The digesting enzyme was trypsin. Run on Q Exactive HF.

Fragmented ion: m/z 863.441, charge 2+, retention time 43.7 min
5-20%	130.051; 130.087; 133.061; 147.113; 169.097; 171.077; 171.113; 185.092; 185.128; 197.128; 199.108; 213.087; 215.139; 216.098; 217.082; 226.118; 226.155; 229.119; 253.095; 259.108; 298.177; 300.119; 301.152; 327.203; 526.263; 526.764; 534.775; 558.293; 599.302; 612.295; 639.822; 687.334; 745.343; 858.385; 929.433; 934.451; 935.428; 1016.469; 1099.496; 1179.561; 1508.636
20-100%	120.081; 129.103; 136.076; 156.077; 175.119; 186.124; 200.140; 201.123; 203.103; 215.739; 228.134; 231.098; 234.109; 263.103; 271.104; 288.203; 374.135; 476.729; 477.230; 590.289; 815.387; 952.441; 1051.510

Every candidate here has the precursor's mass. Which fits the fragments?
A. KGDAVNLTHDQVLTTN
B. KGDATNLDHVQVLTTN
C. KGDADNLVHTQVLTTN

KGDATNLDHVQVLTTN, candidate B.

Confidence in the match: 99%
Peak annotations: y1 (133.061) | y2 (234.109) | b2 (186.124) | b3 (301.152) | b8 (815.387) | b9 (952.441) | b9++ (476.729) | b10 (1051.510) | b10++ (526.263) | b11 (1179.561) | b11++ (590.289) | b12++ (639.822) | y2-H2O (216.098) | y2-NH3 (217.082) | b2-NH3 (169.097) | b9-H2O (934.451) | b9-NH3 (935.428) | internal VQV (327.203) | b9++ 13C (477.230) | b10++ 13C (526.764)